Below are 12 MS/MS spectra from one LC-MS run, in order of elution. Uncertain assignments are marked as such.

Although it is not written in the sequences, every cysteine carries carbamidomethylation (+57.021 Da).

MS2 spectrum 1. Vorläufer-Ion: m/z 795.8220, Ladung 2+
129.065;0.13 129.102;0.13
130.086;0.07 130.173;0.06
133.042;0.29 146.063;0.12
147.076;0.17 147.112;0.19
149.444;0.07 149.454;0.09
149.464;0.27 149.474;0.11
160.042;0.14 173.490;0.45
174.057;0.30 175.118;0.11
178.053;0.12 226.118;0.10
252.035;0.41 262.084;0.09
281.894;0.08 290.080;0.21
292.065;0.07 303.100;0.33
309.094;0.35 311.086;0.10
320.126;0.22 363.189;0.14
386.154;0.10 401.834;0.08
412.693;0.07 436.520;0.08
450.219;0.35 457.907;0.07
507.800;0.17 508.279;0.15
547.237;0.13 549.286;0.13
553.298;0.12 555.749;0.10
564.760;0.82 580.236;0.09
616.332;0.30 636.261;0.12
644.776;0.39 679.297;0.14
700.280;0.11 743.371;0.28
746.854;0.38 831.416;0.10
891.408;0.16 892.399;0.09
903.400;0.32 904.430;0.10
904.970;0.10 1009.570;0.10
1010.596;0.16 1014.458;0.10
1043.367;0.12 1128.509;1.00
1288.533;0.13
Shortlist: {"[+42.0106]-MECPQCGHVSSEK": "almost certain"}
Precursor error: +1.4 ppm
Protein: E3 ubiquitin-protein ligase RNF213 (Rnf213, E9Q555)
Location: 1-13
Precursor neutral mass: 1589.629 Da
Fragment assignments: 147.112 is y1; 363.189 is y3; 450.219 is y4; 549.286 is y5; 743.371 is y7; 903.400 is y8; 1128.509 is y10; 564.760 is y10(2+); 1288.533 is y11; 644.776 is y11(2+); 174.057 is b1; 303.100 is b2; 129.102 is y1-H2O; 130.086 is y1-NH3; 555.749 is y10-H2O(2+); 636.261 is y11-NH3(2+); 700.280 is y12-H2O(2+); 146.063 is a1; 226.118 is int PQ; 262.084 is int EC-CO; 290.080 is int EC; 679.297 is int PQCGHV; 133.042 is imm C(cam)

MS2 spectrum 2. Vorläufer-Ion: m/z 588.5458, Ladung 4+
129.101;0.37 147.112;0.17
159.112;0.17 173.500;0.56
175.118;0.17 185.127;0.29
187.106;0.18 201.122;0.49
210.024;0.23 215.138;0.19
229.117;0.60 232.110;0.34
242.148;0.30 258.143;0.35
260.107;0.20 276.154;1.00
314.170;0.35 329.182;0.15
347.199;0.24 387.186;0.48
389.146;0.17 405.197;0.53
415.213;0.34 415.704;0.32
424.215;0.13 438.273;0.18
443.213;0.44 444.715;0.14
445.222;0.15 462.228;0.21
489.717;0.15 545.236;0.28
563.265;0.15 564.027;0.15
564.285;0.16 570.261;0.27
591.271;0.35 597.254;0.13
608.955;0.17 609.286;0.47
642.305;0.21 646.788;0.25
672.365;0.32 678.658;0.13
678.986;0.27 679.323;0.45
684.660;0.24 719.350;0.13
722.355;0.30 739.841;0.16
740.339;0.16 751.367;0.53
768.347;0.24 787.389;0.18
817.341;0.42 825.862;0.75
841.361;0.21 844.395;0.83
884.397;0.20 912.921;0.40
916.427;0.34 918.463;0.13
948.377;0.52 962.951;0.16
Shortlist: {"VSLQVHPDRVEEDQKEDATR": "almost certain"}
Precursor error: +1.2 ppm
Protein: DnaJ homolog subfamily C member 9 (Dnajc9, Q91WN1)
Location: 38-57
Precursor neutral mass: 2350.154 Da
Fragment assignments: 175.118 is y1; 347.199 is y3; 462.228 is y4; 591.271 is y5; 424.215 is y7(2+); 844.395 is y14(2+); 563.265 is y14(3+); 912.921 is y15(2+); 608.955 is y15(3+); 684.660 is y17(3+); 722.355 is y18(3+); 751.367 is y19(3+); 187.106 is b2; 415.213 is y7-H2O(2+); 415.704 is y7-NH3(2+); 159.112 is a2; 329.182 is int SLQ
Likely also present: CVEDPETGLR (2+), giving 260.107 is b2; 389.146 is b3; 672.365 is y6; 787.389 is y7; 916.427 is y8

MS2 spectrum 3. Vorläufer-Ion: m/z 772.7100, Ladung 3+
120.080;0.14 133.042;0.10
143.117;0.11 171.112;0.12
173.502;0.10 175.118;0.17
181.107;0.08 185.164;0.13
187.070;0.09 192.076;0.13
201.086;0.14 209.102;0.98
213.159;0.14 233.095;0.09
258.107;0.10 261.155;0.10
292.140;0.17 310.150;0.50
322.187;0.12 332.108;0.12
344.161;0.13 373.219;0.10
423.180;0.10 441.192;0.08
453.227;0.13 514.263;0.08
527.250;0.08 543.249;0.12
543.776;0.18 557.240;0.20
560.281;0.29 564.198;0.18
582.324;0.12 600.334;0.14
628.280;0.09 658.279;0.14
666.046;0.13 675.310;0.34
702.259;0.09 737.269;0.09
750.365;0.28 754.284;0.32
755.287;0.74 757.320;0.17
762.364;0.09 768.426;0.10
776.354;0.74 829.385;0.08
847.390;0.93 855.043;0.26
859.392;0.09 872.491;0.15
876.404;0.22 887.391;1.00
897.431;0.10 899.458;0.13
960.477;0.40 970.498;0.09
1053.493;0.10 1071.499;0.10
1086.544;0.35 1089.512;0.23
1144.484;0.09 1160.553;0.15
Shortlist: {"VLSQATPAMAGEAELATDQQER": "almost certain"}
Precursor error: +0.8 ppm
Protein: Hsp70-binding protein 1 (Hspbp1, Q99P31)
Location: 97-118
Precursor neutral mass: 2315.108 Da
Fragment assignments: 175.118 is y1; 560.281 is y4; 675.310 is y5; 776.354 is y6; 847.390 is y7; 960.477 is y8; 1089.512 is y9; 1160.553 is y10; 213.159 is b2; 600.334 is b6; 768.426 is b8; 899.458 is b9; 970.498 is b10; 543.249 is y4-NH3; 658.279 is y5-NH3; 829.385 is y7-H2O; 1071.499 is y9-H2O; 582.324 is b6-H2O; 185.164 is a2; 258.107 is int AGE; 557.240 is int PAMAGE

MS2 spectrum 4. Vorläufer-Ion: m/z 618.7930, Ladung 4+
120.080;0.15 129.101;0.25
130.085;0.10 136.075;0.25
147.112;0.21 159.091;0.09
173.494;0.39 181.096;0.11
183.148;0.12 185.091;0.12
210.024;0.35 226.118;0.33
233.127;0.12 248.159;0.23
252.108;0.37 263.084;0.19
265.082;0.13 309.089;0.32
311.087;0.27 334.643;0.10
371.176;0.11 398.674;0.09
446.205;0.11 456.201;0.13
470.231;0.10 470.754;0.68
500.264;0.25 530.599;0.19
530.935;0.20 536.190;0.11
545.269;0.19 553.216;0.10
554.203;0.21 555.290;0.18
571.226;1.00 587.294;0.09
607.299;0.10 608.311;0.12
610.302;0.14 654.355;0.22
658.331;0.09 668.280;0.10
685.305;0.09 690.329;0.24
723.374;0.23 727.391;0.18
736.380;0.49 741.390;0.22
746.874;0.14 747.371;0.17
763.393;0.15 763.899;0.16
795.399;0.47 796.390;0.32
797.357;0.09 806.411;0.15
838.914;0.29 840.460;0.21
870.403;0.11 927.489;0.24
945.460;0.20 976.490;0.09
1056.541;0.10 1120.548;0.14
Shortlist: {"NHGFDPQSPLCVHIM[+15.9949]MSGTVTK": "highly likely"}
Precursor error: +1.3 ppm
Protein: Protein CREG1 (Creg1, O88668)
Location: 137-158
Precursor neutral mass: 2471.143 Da
Fragment assignments: 147.112 is y1; 248.159 is y2; 723.374 is y7; 870.403 is y8; 1120.548 is y10; 610.302 is y11(2+); 690.329 is y12(2+); 746.874 is y13(2+); 795.399 is y14(2+); 530.599 is y14(3+); 838.914 is y15(2+); 252.108 is b2; 456.201 is b4; 571.226 is b5; 668.280 is b6; 334.643 is b6(2+); 398.674 is b7(2+); 129.101 is y1-H2O; 130.085 is y1-NH3; 806.411 is y8-CH4SO; 658.331 is y12-CH4SO(2+); 763.393 is y14-CH4SO(2+); 553.216 is b5-H2O; 554.203 is b5-NH3; 371.176 is int PLC; 607.299 is int PLCVH; 120.080 is imm F; 530.935 is y14(3+) iso1; 747.371 is y13(2+) iso1; 763.899 is y14-CH4SO(2+) iso1

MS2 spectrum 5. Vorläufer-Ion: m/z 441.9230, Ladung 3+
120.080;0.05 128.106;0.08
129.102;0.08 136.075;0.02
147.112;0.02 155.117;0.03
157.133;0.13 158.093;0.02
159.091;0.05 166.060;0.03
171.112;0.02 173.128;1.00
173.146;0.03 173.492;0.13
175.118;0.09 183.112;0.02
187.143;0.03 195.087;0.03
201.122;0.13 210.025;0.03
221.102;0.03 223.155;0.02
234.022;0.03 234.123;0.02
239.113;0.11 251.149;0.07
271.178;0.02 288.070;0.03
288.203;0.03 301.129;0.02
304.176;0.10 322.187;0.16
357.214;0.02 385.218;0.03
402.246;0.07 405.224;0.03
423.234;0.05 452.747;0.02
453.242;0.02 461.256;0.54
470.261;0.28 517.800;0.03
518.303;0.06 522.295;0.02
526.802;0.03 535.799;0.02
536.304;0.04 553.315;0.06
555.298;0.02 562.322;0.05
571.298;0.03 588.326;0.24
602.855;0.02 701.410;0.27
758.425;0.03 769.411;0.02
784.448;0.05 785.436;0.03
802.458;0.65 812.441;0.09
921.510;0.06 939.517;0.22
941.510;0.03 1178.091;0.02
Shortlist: {"TVAIHTLWNIR": "almost certain"}
Precursor error: +1.0 ppm
Protein: Phosphatidylinositol 3,4,5-trisphosphate 5-phosphatase 1 (Inpp5d, Q9ES52)
Location: 482-492
Precursor neutral mass: 1322.747 Da
Fragment assignments: 175.118 is y1; 288.203 is y2; 402.246 is y3; 588.326 is y4; 701.410 is y5; 802.458 is y6; 939.517 is y7; 470.261 is y7(2+); 526.802 is y8(2+); 562.322 is y9(2+); 201.122 is b2; 158.093 is y1-NH3; 271.178 is y2-NH3; 385.218 is y3-NH3; 571.298 is y4-NH3; 784.448 is y6-H2O; 785.436 is y6-NH3; 921.510 is y7-H2O; 461.256 is y7-H2O(2+); 517.800 is y8-H2O(2+); 553.315 is y9-H2O(2+); 602.855 is y10-H2O(2+); 183.112 is b2-H2O; 173.128 is a2; 171.112 is int VA; 221.102 is int HT-H2O; 223.155 is int IH-CO; 239.113 is int HT; 251.149 is int IH; 301.129 is int WN; 322.187 is int AIH; 423.234 is int AIHT; 159.091 is imm W

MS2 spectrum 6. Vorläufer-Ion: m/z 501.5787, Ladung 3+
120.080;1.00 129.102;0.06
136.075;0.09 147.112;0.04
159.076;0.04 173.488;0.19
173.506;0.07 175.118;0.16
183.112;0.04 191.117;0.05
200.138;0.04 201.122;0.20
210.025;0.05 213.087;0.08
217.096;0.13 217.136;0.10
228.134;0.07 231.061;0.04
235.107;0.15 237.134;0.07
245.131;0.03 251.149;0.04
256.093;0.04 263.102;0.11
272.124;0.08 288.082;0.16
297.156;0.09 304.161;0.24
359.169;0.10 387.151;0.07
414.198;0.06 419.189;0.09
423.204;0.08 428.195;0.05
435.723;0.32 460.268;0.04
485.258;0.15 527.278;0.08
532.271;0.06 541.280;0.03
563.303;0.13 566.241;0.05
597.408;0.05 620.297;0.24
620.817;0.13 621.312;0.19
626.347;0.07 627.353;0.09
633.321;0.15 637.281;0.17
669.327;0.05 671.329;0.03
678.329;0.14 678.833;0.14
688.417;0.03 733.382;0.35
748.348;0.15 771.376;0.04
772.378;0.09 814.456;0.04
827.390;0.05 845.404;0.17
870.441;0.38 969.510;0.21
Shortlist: {"FDDGVVHLCWVR": "almost certain"}
Precursor error: +0.4 ppm
Protein: Sphingosine kinase 2 (Sphk2, Q9JIA7)
Location: 525-536
Precursor neutral mass: 1501.714 Da
Fragment assignments: 175.118 is y1; 460.268 is y3; 620.297 is y4; 733.382 is y5; 870.441 is y6; 435.723 is y6(2+); 969.510 is y7; 485.258 is y7(2+); 563.303 is y9(2+); 620.817 is y10(2+); 678.329 is y11(2+); 263.102 is b2; 669.327 is y11-H2O(2+); 235.107 is a2; 231.061 is int DD; 237.134 is int VH; 251.149 is int HL; 272.124 is int DGV; 288.082 is int DDG; 387.151 is int DDGV; 120.080 is imm F; 678.833 is y11(2+) iso1
Likely also present: MINLSVPDTIDER (3+), giving 245.131 is b2; 304.161 is y2; 419.189 is y3; 532.271 is y4; 633.321 is y5; 748.348 is y6; 845.404 is y7

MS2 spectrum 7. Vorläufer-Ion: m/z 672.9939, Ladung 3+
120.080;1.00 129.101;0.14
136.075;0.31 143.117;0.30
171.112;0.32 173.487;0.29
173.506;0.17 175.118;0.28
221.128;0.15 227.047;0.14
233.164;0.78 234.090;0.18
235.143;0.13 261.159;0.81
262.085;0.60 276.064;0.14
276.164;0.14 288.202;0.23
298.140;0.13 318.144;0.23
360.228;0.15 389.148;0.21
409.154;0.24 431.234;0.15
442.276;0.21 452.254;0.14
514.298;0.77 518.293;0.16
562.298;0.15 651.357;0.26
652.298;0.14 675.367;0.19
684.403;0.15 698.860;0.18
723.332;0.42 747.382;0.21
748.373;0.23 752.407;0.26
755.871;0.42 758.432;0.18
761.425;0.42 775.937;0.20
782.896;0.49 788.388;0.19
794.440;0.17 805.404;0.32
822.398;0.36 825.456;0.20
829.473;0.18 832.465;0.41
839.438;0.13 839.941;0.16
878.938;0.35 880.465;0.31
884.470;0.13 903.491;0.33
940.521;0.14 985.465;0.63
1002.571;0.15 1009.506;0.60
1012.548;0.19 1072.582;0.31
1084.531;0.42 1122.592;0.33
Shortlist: {"NAVNMQETYTAYLIETR": "highly likely"}
Precursor error: -1.2 ppm
Precursor neutral mass: 2015.960 Da
Fragment assignments: 175.118 is y1; 276.164 is y2; 518.293 is y4; 794.440 is y6; 136.075 is imm Y
Likely also present: TCFVDCLIEQTHPEIR (3+), giving 262.085 is b2; 288.202 is y2; 409.154 is b3; 514.298 is y4; 651.357 is y5; 752.407 is y6; 880.465 is y7; 1009.506 is y8; 1122.592 is y9

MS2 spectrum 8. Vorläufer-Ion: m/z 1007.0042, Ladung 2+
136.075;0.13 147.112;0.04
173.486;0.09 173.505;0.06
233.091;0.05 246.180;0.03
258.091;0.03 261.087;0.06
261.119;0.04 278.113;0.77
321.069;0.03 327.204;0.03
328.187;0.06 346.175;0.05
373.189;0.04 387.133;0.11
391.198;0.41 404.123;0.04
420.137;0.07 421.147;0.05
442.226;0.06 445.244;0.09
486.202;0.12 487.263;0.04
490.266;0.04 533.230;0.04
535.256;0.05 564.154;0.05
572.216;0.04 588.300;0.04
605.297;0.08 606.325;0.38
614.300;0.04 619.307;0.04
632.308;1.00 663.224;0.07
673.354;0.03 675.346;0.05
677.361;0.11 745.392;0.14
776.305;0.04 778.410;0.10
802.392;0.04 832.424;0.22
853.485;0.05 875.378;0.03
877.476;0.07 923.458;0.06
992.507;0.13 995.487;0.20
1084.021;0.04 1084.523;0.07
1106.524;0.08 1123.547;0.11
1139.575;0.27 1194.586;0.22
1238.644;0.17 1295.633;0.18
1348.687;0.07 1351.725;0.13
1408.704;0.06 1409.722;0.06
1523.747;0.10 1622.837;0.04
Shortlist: {"YNLVDLTAQYSLPCEVK": "almost certain"}
Precursor error: +0.7 ppm
Protein: Protein THEMIS2 (Themis2, Q91YX0)
Location: 441-457
Precursor neutral mass: 2011.994 Da
Fragment assignments: 147.112 is y1; 246.180 is y2; 535.256 is y4; 632.308 is y5; 745.392 is y6; 832.424 is y7; 995.487 is y8; 1123.547 is y9; 1194.586 is y10; 1295.633 is y11; 1408.704 is y12; 1523.747 is y13; 278.113 is b2; 391.198 is b3; 490.266 is b4; 605.297 is b5; 614.300 is y5-H2O; 1106.524 is y9-NH3; 261.087 is b2-NH3; 373.189 is b3-H2O; 802.392 is b7-NH3; 258.091 is int PC; 327.204 is int NLV; 328.187 is int LVD; 387.133 is int PCE; 486.202 is int PCEV; 136.075 is imm Y
Likely also present: GADCCVLVFDVTAPNTFK (2+), giving 404.123 is b4; 564.154 is b5; 606.325 is y5; 663.224 is b6; 677.361 is y6; 776.305 is b7; 778.410 is y7; 875.378 is b8; 877.476 is y8; 992.507 is y9; 1139.575 is y10; 1238.644 is y11; 1351.725 is y12

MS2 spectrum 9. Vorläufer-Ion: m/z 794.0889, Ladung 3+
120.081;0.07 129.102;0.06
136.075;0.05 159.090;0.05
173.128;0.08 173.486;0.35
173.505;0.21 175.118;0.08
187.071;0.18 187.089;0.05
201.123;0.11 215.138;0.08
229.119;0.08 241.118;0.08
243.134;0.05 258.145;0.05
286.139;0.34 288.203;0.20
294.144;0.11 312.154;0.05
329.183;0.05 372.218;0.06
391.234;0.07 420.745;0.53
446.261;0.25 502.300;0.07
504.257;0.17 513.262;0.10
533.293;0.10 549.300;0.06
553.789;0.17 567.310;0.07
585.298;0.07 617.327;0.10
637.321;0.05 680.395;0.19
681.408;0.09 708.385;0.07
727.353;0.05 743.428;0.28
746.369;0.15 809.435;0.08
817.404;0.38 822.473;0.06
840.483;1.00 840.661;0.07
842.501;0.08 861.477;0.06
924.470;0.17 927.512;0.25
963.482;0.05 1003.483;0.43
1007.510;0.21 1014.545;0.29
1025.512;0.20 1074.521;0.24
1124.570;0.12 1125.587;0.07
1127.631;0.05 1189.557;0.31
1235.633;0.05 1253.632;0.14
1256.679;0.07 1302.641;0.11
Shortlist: {"TPSPLALEDTVELSSPPLSPTTK": "almost certain"}
Precursor error: +1.2 ppm
Protein: Lymphocyte-specific protein 1 (Lsp1, P19973)
Location: 166-188
Precursor neutral mass: 2379.245 Da
Fragment assignments: 446.261 is y4; 533.293 is y5; 743.428 is y7; 372.218 is y7(2+); 840.483 is y8; 420.745 is y8(2+); 927.512 is y9; 1014.545 is y10; 1127.631 is y11; 1256.679 is y12; 286.139 is b3; 567.310 is b6; 680.395 is b7; 809.435 is b8; 924.470 is b9; 1025.512 is b10; 1124.570 is b11; 1253.632 is b12; 129.102 is y1-H2O; 822.473 is y8-H2O; 549.300 is b6-H2O; 1007.510 is b10-H2O; 258.145 is a3; 173.128 is int TV-CO; 201.123 is int TV; 215.138 is int LE-CO; 229.119 is int VE; 243.134 is int LE

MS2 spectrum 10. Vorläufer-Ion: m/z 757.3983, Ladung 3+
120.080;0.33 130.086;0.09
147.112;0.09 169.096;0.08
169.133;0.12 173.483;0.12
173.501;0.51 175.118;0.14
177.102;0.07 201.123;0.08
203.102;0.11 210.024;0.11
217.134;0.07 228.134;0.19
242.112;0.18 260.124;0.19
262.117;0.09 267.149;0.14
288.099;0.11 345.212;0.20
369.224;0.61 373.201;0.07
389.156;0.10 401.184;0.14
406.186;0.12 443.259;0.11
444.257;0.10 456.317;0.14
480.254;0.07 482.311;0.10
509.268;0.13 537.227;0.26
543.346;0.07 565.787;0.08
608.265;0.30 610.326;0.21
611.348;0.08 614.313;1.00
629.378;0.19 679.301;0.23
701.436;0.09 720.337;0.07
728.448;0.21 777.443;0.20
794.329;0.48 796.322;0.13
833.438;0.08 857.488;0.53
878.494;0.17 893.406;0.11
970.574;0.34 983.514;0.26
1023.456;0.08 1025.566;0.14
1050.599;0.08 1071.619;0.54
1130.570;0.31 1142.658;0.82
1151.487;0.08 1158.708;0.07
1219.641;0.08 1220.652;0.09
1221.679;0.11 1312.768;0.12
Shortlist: {"VQMTSLGSTGSPVFTFSSPIVK": "highly likely"}
Precursor error: +2.9 ppm
Protein: Nuclear pore complex protein Nup153 (Nup153, E9Q3G8)
Location: 510-531
Precursor neutral mass: 2269.173 Da
Fragment assignments: 147.112 is y1; 456.317 is y4; 543.346 is y5; 777.443 is y7; 878.494 is y8; 1025.566 is y9; 1221.679 is y11; 611.348 is y11(2+); 228.134 is b2; 130.086 is y1-NH3; 120.080 is imm F
Likely also present: TTGIATIEVFLPPR (2+), giving 175.118 is y1; 203.102 is b2; 260.124 is b3; 369.224 is y3; 629.378 is y5; 728.448 is y6; 857.488 is y7; 970.574 is y8; 1071.619 is y9; 1142.658 is y10; 1312.768 is y12

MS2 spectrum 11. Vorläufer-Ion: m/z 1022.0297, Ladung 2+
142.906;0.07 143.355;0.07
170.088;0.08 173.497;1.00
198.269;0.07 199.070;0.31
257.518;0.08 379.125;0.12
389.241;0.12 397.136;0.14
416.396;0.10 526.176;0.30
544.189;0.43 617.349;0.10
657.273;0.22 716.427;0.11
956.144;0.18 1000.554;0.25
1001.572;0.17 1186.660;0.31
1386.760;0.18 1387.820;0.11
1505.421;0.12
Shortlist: {"[-17.0265]-QESSEISLSVGQVVDIIEK": "highly likely"}
Precursor error: +1.4 ppm
Protein: SH3 and PX domain-containing protein 2B (Sh3pxd2b, A2AAY5)
Location: 166-184
Precursor neutral mass: 2042.045 Da
Fragment assignments: 389.241 is y3; 617.349 is y5; 716.427 is y6; 1000.554 is y9; 1186.660 is y11; 1386.760 is y13; 544.189 is b5; 657.273 is b6; 397.136 is b4-H2O; 526.176 is b5-H2O

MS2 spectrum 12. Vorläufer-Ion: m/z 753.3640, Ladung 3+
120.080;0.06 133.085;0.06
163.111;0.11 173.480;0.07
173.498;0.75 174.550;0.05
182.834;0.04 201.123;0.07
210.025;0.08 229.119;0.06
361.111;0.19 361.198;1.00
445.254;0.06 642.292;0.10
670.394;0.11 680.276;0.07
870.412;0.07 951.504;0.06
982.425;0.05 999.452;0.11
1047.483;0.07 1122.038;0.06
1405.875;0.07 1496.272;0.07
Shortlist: {"LALM[+15.9949]LNDMELVEDIFTSCK": "more likely than not", "LALMLNDM[+15.9949]ELVEDIFTSCK": "less likely"}
Positional isomers that this scan does not fully resolve.
Protein: 26S proteasome non-ATPase regulatory subunit 2 (Psmd2, Q8VDM4)
Location: 268-286
Precursor neutral mass: 2257.070 Da
Fragment assignments (top candidate): 642.292 is y5; 870.412 is y7; 999.452 is y8; 445.254 is b4; 1047.483 is b9; 982.425 is y8-NH3; 120.080 is imm F

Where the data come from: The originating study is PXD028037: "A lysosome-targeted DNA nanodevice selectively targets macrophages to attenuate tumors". The specimen is from Mus musculus. Proteolysis was carried out with trypsin. The instrument was Orbitrap Fusion Lumos, and the fragmentation method was HCD.